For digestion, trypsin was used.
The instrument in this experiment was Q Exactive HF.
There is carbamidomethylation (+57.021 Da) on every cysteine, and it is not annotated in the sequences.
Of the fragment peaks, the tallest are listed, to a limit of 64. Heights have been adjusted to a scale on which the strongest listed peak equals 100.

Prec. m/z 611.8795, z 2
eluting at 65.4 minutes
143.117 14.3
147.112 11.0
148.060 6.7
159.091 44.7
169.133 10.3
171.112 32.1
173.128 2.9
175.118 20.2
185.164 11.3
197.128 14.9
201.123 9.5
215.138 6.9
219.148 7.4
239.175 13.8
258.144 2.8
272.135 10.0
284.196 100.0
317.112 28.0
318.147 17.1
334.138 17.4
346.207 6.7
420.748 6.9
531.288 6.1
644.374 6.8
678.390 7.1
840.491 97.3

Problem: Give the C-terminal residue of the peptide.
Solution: Lysine, symbol K.

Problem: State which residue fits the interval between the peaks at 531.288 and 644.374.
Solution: The difference is 113.086, which corresponds to leucine or isoleucine (L/I), residue mass 113.084.

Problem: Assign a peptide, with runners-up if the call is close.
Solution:
- GLLVPVIANAGAK - confident, 99%

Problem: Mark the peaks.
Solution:
  284.196 b3
  840.491 y9
  171.112 b2
  197.128 internal VP
  143.117 a2
  147.112 y1
  169.133 internal VP-CO
  201.123 y2-NH3
  420.748 y9++
  644.374 y7
  346.207 y4
  531.288 y6
  258.144 y3-NH3

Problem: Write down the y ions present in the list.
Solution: y1, y4, y6, y7 and y9.

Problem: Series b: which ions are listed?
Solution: b2 and b3.